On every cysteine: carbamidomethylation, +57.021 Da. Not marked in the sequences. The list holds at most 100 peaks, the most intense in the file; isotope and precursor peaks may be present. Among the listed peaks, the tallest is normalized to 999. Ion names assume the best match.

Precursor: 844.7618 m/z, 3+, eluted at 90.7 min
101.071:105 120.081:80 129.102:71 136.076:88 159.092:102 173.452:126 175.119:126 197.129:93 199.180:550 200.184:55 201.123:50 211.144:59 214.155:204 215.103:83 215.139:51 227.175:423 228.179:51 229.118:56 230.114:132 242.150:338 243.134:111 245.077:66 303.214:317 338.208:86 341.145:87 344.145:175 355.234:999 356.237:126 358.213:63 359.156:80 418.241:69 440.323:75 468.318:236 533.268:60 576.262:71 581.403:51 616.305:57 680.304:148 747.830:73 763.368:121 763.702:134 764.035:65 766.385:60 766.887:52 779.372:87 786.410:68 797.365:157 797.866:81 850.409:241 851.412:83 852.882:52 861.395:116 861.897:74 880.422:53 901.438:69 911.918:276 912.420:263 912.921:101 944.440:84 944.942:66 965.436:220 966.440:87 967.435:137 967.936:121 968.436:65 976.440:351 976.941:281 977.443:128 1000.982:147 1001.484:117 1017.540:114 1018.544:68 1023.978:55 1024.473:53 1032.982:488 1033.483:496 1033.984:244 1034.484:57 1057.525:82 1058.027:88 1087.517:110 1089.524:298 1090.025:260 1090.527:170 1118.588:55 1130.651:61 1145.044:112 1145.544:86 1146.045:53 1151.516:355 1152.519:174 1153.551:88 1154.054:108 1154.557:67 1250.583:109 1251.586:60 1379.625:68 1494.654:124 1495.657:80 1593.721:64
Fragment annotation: y1 +R at 175.12; y2 +K at 303.21; y3 +D at 418.24; y4 +D at 533.27; y5 +M(ox) at 680.30; y6 +V at 779.37; y7 +A at 850.41; y8 +D at 965.44; y9 +W at 1151.52; y9++ at 576.26; y10 +V at 1250.58; y11 +E at 1379.63; y12 +D at 1494.65; y12++ at 747.83; y13 +V at 1593.72; y13++ at 797.37; y14++ +Q at 861.40; y15++ +T at 911.92; y16++ +E at 976.44; y17++ +I at 1032.98; y18++ +I at 1089.52; y19++ +Q at 1153.55; b2 +IL at 227.18; b3 +Q at 355.23; b4 +I at 468.32; b5 +I at 581.40; y5-CH4SO at 616.31; y7-CH4SO at 786.41; y8-CH4SO at 901.44; y9-CH4SO at 1087.52; y14-NH3++ at 852.88; y16-CH4SO++ at 944.44; y16-H2O++ at 967.44; y17-CH4SO++ at 1000.98; y17-H2O++ at 1023.98; y18-CH4SO++ at 1057.53; y19-NH3++ at 1145.04; b3-NH3 at 338.21; a2 at 199.18; a4 at 440.32; EV-CO internal at 201.12; LQ-CO internal at 214.16; VD internal at 215.10; IE-CO internal at 215.14; EV internal at 229.12; TQ internal at 230.11; LQ internal at 242.15; IE internal at 243.13; DE internal at 245.08; ETQ-H2O internal at 341.15; VDE internal at 344.15; ETQ internal at 359.16; imm Q at 101.07; imm W at 159.09; a2 isotope at 200.18; b2 isotope at 228.18; b3 isotope at 356.24; y13++ isotope at 797.87; y7 isotope at 851.41; y14++ isotope at 861.90; y15++ isotope at 912.42; y15++ 2nd isotope at 912.92; y16-CH4SO++ isotope at 944.94; y8 isotope at 966.44; y16-H2O++ isotope at 967.94; y16-H2O++ 2nd isotope at 968.44; y16++ isotope at 976.94; y16++ 2nd isotope at 977.44; y17-CH4SO++ isotope at 1001.48; y17-H2O++ isotope at 1024.47; y17++ isotope at 1033.48; y17++ 2nd isotope at 1033.98; y17++ 3rd isotope at 1034.48; y18-CH4SO++ isotope at 1058.03; y18++ isotope at 1090.03; y18++ 2nd isotope at 1090.53; y19-NH3++ isotope at 1145.54; y19-NH3++ 2nd isotope at 1146.05; y9 isotope at 1152.52; y19++ isotope at 1154.05; y19++ 2nd isotope at 1154.56; y10 isotope at 1251.59; y12 isotope at 1495.66
Best candidate: ILQIIETQVDEVWDAVM(ox)DDKR
ID confidence: secure
Calculated monoisotopic mass: 2531.2578 Da
Precursor error: +2.3 ppm
Bond coverage: 19 of 20
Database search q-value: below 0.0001
Source protein: Hydrogenase-4 component G, large subunit (hyfG, A0AA86ANG5)
Position in protein: 354-374
Protein's organism: Sulfurospirillum multivorans

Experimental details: Species listed for the study: Sulfurospirillum multivorans and Sulfurospirillum cavolei NBRC 109482. Proteomics of Sulfurospirillum multivorans and Sulfurospirillum cavolei to study fermentative hydrogen production. Cells were grown on pyruvate alone (fermentation) or pyruvate with fumarate as electron acceptor (respiration), and their proteomes were compared to identify the hydrogenase and enzymes involved in fermentation. Conditions of this sample: material: cells; extract: crude extract, short SDS gel cleanup. enzyme=trypsin. The fragmentation method was HCD, and the measurements were made on Orbitrap Fusion.